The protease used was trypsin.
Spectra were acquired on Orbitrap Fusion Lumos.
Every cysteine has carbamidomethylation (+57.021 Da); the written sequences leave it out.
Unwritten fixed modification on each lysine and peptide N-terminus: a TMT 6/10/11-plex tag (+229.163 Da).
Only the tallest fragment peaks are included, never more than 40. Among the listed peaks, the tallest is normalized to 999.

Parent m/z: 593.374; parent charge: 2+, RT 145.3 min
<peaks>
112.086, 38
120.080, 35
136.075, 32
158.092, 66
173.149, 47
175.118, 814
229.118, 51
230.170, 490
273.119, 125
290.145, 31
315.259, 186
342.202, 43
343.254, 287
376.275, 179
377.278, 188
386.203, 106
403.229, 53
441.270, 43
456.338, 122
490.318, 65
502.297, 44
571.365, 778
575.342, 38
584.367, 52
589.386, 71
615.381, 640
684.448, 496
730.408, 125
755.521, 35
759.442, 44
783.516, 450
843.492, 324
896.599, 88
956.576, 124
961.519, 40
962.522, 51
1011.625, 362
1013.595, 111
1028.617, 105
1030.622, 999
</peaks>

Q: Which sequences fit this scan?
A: IIDLVLDR
Conf.: almost certain
Also possible: none close

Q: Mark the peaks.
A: 175.118 (y1); 571.365 (b3); 615.381 (y5); 684.448 (b4); 230.170 (intact tag); 783.516 (b5); 1011.625 (b7); 843.492 (y7); 343.254 (b1); 315.259 (a1); 730.408 (y6); 273.119 (y2-NH3); 456.338 (b2); 386.203 (y3-NH3); 896.599 (b6); 158.092 (y1-NH3); 403.229 (y3); 584.367 (prec-H2O++); 229.118 (internal-ID); 502.297 (y4); 342.202 (internal-IDL); 441.270 (internal-IDLV); 112.086 (immonium R-NH3); 755.521 (a5); 290.145 (y2)

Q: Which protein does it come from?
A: Tubulin alpha 1c (A0ABI7ZID2), residues 220 to 227 (not unique: other genes encoding it, 3).